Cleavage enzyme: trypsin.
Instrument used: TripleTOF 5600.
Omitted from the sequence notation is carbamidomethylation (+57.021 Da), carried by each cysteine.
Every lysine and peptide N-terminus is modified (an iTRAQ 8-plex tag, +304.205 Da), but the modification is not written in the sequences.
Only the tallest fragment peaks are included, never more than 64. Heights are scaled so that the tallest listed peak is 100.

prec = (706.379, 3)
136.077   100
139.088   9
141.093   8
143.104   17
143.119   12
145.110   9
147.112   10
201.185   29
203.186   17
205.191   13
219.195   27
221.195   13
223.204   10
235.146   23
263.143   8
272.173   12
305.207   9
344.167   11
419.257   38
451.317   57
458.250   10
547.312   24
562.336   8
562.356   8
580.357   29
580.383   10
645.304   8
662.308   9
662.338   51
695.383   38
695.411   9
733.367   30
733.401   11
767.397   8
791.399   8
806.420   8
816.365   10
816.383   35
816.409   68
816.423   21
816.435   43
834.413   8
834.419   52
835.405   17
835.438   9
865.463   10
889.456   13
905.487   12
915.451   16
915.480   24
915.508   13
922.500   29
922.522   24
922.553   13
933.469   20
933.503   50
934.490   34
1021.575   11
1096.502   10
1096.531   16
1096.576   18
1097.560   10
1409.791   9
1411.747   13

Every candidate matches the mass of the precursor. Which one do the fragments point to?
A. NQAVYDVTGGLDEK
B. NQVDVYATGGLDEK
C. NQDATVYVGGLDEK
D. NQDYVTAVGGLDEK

Answer: C, NQDATVYVGGLDEK.

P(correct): 99%
Peak identities: 136.077 is Y immonium | 816.409 is b5-H2O | 451.317 is y1 | 834.419 is b5 | 662.338 is b3 | 933.503 is b6 | 419.257 is b1 | 695.383 is y3 | 733.367 is b4 | 580.357 is y2 | 922.522 is y6 | 547.312 is b2 | 915.480 is b6-H2O | 1096.576 is b7 | 905.487 is y6-NH3 | 1021.575 is y7 | 562.356 is y2-H2O | 645.304 is b3-NH3